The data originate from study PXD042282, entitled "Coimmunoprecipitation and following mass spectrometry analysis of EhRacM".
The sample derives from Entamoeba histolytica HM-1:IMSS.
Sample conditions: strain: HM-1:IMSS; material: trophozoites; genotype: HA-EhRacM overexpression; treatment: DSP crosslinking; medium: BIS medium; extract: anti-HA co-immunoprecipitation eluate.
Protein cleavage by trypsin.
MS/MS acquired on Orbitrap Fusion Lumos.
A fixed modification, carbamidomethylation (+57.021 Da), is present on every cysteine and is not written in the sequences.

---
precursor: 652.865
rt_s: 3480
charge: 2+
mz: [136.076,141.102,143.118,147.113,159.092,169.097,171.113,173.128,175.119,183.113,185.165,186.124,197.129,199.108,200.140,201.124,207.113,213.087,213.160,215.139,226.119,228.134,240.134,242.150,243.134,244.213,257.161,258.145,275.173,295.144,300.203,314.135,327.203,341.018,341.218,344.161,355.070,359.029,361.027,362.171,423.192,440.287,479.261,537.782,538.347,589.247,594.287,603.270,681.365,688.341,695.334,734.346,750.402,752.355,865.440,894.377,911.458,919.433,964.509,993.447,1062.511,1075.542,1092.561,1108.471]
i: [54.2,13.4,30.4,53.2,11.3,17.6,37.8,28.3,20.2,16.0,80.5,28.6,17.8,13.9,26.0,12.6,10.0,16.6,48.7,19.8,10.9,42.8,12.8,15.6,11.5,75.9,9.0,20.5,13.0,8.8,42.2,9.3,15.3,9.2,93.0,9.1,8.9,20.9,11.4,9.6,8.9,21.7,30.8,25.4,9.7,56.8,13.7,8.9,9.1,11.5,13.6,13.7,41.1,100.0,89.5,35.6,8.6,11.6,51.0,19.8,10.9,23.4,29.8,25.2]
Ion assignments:
147.113,y1 +K
275.173,y2 +Q
479.261,y4 +GF
594.287,y5 +D
695.334,y6 +T
752.355,y7 +G
865.440,y8 +L
964.509,y9 +V
1092.561,y10 +Q
213.160,b2 +IV
341.218,b3 +Q
440.287,b4 +V
257.161,y2-H2O
258.145,y2-NH3
734.346,y7-H2O
1075.542,y10-NH3
537.782,y10-H2O 2+
185.165,a2
143.118,internal LG-CO
171.113,internal LG
200.140,internal VQ-CO
228.134,internal VQ
327.203,internal VQV
Sequences that fit:
* IVQVLGTDGFQK (secure)
Modifications: none
Formula: C59H97N15O18
Theoretical neutral mass: 1303.7136 Da
Bonds covered: 9 of 11
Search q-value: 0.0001
Species: Entamoeba histolytica
Precursor neutral mass: 1303.715 Da